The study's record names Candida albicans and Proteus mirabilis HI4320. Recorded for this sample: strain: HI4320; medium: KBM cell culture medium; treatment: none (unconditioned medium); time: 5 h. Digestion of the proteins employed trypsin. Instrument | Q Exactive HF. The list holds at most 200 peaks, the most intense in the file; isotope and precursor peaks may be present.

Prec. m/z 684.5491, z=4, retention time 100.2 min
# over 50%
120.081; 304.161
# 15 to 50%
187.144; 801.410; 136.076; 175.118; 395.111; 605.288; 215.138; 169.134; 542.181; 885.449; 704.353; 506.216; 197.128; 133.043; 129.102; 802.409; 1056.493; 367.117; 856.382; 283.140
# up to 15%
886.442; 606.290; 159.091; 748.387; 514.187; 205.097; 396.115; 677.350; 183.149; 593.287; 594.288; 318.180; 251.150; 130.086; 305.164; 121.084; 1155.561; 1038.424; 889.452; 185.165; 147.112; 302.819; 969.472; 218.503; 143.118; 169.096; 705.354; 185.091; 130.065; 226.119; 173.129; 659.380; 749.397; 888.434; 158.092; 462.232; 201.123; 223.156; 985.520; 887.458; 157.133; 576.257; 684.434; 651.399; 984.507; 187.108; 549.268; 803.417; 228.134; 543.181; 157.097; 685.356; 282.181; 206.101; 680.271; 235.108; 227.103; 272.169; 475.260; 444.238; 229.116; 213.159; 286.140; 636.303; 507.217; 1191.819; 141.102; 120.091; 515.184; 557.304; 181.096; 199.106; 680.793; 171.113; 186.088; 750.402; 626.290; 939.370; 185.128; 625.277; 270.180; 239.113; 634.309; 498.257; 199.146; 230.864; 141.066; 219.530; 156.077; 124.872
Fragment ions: y1+ +R (175.12) | y2+ +E (304.16) | y4+ +SD (506.22) | y5+ +V (605.29) | y6+ +V (704.35) | y7+ +P (801.41) | y8+ +S (888.43) | b4+ (395.11) | b5+ +F (542.18) | b9+ (1038.42) | y1-NH3+ (158.09) | a4+ (367.12) | a5+ (514.19) | internal PVVSD (498.26) | internal PYHVH (634.31) | imm F (120.08) | imm C(cam) (133.04) | imm Y (136.08) | imm F isotope (121.08) | y2+ isotope (305.16) | b4+ isotope (396.12) | y4+ isotope (507.22) | b5+ isotope (543.18) | y5+ isotope (606.29) | y6+ isotope (705.35) | y7+ isotope (802.41) | y7+ 2nd isotope (803.42)
Hits: {"C[Pyro-carbamidomethyl]GGHFPYHVHTTYC[Carbamidomethyl]FSPVVSDER": 0.70}
Neutral mass: 2734.167 Da